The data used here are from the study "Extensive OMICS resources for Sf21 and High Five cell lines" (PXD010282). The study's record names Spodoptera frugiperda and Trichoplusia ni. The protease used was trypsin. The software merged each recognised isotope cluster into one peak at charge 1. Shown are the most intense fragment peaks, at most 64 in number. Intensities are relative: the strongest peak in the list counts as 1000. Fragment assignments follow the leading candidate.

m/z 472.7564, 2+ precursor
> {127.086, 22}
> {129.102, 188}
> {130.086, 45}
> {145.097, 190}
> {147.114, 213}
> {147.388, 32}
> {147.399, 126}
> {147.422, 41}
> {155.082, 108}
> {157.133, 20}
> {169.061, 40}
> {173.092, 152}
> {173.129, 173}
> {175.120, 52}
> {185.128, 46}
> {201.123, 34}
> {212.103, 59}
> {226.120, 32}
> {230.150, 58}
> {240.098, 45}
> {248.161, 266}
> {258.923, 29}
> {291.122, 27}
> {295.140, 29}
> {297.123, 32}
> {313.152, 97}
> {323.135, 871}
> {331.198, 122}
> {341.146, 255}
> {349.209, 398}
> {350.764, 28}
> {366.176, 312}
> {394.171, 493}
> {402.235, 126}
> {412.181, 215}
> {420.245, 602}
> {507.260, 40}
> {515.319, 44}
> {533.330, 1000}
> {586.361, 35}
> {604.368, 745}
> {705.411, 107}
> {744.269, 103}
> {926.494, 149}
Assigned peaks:
129.10 → y1-H2O
130.09 → y1-NH3
145.10 → internal AT-CO
147.11 → y1
155.08 → internal AT-H2O
157.13 → internal AL-CO
169.06 → b2
173.09 → internal AT
185.13 → internal AL
212.10 → a3
230.15 → y2-H2O
240.10 → b3
248.16 → y2
313.15 → a4
323.14 → b4-H2O
331.20 → y3-H2O
341.15 → b4
349.21 → y3
394.17 → b5-H2O
402.24 → y4-H2O
412.18 → b5
420.25 → y4
507.26 → b6-H2O
515.32 → y5-H2O
533.33 → y5
586.36 → y6-H2O
604.37 → y6
705.41 → y7
Proposed sequence: (-18.01)-EGATALATTK - 75%
Precursor neutral mass: 943.498 Da